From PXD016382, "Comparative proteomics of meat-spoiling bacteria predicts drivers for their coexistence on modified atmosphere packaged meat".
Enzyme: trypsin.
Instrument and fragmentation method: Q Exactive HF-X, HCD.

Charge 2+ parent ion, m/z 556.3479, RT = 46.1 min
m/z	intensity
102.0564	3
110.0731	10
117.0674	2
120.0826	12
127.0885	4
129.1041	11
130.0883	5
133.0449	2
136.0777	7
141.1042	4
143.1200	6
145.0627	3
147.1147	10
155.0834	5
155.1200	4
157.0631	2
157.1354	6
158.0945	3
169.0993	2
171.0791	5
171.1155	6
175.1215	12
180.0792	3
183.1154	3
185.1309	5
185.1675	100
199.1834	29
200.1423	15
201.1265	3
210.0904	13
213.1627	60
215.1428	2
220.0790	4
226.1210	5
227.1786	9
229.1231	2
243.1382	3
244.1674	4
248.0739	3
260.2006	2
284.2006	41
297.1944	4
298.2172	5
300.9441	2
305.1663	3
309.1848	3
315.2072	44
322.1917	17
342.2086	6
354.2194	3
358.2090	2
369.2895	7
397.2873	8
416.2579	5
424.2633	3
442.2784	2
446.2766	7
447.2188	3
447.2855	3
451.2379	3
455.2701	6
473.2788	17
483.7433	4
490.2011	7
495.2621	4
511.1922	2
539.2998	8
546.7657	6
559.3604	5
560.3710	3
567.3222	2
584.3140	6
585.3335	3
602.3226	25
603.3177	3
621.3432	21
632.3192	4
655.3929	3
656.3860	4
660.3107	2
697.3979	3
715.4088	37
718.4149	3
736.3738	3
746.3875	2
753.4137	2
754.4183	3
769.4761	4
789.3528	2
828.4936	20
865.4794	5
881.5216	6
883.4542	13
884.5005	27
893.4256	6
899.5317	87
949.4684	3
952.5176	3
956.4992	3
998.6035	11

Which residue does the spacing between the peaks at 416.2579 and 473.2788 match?
The distance between the peaks is 57.0209, which fits the residue mass of glycine (G), 57.0215.

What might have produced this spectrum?
1) IVALLEGTPAK [0.99]

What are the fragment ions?
y1 (147.1147), y3 (315.2072), y4 (416.2579), y5 (473.2788), y6 (602.3226), y7 (715.4088), y7^2+ (358.2090), y8 (828.4936), y9 (899.5317), y10 (998.6035), b2 (213.1627), b3 (284.2006), b4 (397.2873), y1-H2O (129.1041), y1-NH3 (130.0883), y2-H2O (200.1423), y2-NH3 (201.1265), y3-H2O (297.1944), y5-H2O (455.2701), y6-H2O (584.3140), y7-H2O (697.3979), y9-H2O (881.5216), a2 (185.1675), a4 (369.2895), internal PA-CO (141.1042), internal VA-CO (143.1200), internal AL-CO (157.1354), internal PA (169.0993), internal VA (171.1155), internal AL (185.1309), internal LL-CO (199.1834), internal LE-CO (215.1428), internal LL (227.1786), internal LE (243.1382), internal ALL (298.2172), immonium E (102.0564)

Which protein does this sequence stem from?
LacI family transcriptional regulator (CKN69_05150, A0A2R8A4H9, Carnobacterium divergens), residues 294 to 304.

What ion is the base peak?
m/z 185.1675 is identified as a2, representing the first 2 residues (IV), charge 1+, minus CO.

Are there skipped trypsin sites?
No missed sites.